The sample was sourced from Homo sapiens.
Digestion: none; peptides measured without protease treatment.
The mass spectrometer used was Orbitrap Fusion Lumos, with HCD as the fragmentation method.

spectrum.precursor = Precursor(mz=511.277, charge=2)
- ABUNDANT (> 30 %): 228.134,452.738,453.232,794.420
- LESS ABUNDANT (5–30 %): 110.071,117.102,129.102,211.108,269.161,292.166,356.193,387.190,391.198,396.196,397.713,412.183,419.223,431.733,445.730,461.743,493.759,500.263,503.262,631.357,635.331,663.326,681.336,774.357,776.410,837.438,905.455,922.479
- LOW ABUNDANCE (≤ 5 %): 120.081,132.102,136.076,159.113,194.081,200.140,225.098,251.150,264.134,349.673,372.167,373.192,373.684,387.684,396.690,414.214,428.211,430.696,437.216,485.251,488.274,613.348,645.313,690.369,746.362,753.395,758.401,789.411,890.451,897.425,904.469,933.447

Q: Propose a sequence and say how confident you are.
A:
1. VQYKFSHL | 0.99

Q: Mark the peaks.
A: imm H = 110.071 | imm F = 120.081 | y1 = 132.102 | imm Y = 136.076 | a2 = 200.140 | b2-NH3 = 211.108 | internal SH = 225.098 | b2 = 228.134 | y2-H2O = 251.150 | y2 = 269.161 | internal YK = 292.166 | y3 = 356.193 | internal FSH = 372.167 | b3 = 391.198 | y6²⁺ = 397.713 | b7-NH3²⁺ = 437.216 | b7²⁺ = 445.730 | y7-H2O²⁺ = 452.738 | y7-NH3²⁺ = 453.232 | y7²⁺ = 461.743 | y4-H2O = 485.251 | internal KFSH = 500.263 | y4 = 503.262 | y5-H2O = 613.348 | y5 = 631.357 | b6 = 753.395 | y6-H2O = 776.410 | y6 = 794.420 | b7 = 890.451 | y7-H2O = 904.469 | y7-NH3 = 905.455 | y7 = 922.479

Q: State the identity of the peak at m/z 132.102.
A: That's y1 at m/z 132.102, in other words the last residue (L), charge 1+.